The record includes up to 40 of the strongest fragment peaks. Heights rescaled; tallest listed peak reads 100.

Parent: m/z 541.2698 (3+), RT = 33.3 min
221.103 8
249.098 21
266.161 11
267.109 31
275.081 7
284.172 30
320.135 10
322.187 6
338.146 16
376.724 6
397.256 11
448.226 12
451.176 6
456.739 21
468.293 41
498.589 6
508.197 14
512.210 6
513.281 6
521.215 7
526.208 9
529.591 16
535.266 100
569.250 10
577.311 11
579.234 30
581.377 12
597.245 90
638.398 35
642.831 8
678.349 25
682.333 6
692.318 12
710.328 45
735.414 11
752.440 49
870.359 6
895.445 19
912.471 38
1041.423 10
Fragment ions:
284.172	y2
397.256	y3
468.293	y4
581.377	y5
638.398	y6
752.440	y7
376.724	y7^2
912.471	y8
456.739	y8^2
513.281	y9^2
577.311	y11^2
642.831	y12^2
678.349	y13^2
267.109	b2
338.146	b3
526.208	b5
597.245	b6
710.328	b7
870.359	b8
1041.423	b10
521.215	b10^2
266.161	y2-H2O
735.414	y7-NH3
895.445	y8-NH3
448.226	y8-NH3^2
249.098	b2-H2O
320.135	b3-H2O
451.176	b4-H2O
508.197	b5-H2O
579.234	b6-H2O
692.318	b7-H2O
512.210	b10-H2O^2
569.250	b11-NH3^2
682.333	a7
535.266	prec-H2O^3
275.081	int(C[+57.0215]N)
322.187	int(ALH)
Ranked matches:
1) EHAMGAIC[+57.0215]NGIALHK	99%
Mods: carbamidomethylation on C8 | Molecular formula: C68H112N22O20S2 | Calculated mass: 1620.7865 Da | Precursor error: +0.7 ppm | Bonds covered: 12 of 14 | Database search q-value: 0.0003 | Source protein: transketolase (CHLRE_02g080200v5, A8IAN1) | Location: 463-477 | Organism: Chlamydomonas reinhardtii | Neutral mass: 1620.788 Da

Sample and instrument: The sample material stems from Chlamydomonas reinhardtii. Recorded for this sample: strain: CC-4422 (dhc1b-3, mt+); genotype: dhc1b-3 temperature-sensitive dynein-2 heavy chain mutant; material: cilia; treatment: 34 °C for 10 hours, in situ DSSO cross-linking; medium: Tris-acetate-phosphate (TAP); extract: DSSO cross-linked peptides, size exclusion chromatography fraction; fraction: SEC B12. The enzyme used for digestion was trypsin. Mass spectrometer: Orbitrap Eclipse.